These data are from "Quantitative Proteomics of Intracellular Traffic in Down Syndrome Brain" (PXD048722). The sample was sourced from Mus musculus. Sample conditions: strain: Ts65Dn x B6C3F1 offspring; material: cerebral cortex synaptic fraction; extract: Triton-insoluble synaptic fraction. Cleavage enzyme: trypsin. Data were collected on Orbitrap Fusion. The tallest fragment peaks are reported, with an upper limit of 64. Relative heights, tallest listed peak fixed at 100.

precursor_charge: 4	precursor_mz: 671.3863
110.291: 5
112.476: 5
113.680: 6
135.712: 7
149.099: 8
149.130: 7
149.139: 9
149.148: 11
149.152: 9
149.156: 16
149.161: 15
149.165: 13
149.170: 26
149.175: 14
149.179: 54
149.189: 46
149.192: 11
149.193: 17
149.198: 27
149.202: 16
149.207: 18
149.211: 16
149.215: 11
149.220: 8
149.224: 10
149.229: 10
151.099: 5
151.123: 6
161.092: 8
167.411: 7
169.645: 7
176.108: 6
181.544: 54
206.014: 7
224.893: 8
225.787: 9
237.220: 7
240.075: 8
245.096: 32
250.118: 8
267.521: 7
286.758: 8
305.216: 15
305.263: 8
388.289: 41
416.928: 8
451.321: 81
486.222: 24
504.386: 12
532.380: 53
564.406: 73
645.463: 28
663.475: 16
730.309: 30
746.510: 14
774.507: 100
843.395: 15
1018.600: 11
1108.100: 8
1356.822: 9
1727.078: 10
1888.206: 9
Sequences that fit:
  K[+304.2071]VLEPM[+15.9949]PSTAEISTSGAVLK[+304.2071], 90%
Modifications: a TMTpro tag on K1, oxidation on M6 and a TMTpro tag on K20
Calculated monoisotopic mass: 2681.5170 Da
Precursor error: -0.4 ppm
Matched intensity: 38%
Backbone bonds with an ion: 7 of 19
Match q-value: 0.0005
Organism: Mus musculus
What each peak is: b4 774.507; y1 451.321; y2 564.406; b2 532.380; b3 645.463; internal PSTAE 486.222; y3 663.475; intact tag 305.216; a4 746.510; a2 504.386; b6 1018.600; b19-NH3 2+ 1108.100